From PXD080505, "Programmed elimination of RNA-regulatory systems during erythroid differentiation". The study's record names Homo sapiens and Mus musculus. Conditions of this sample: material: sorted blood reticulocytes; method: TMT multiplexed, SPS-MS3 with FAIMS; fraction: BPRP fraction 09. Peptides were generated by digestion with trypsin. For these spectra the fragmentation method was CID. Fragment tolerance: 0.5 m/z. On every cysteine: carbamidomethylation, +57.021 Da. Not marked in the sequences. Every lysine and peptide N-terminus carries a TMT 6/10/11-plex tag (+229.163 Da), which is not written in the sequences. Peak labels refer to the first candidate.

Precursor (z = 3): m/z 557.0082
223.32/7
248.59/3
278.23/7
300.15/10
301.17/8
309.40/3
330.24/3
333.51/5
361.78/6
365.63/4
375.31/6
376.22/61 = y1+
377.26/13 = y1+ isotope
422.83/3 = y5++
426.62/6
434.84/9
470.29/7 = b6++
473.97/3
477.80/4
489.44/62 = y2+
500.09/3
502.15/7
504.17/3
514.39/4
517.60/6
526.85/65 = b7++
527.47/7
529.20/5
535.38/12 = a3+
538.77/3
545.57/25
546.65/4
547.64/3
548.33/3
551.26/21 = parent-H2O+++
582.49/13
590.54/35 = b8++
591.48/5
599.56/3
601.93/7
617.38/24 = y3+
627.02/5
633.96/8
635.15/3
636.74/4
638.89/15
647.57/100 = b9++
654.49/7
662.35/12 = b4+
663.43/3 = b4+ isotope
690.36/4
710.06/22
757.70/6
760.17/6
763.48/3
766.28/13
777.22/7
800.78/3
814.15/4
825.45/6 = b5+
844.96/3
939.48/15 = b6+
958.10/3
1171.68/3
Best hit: GLYVYNLQLK
Assignment confidence: very high, 99%
Matched intensity: 59%
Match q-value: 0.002
Species: Mus musculus
Precursor neutral mass: 1668.003 Da
Residues the ladder does not order: G1-V4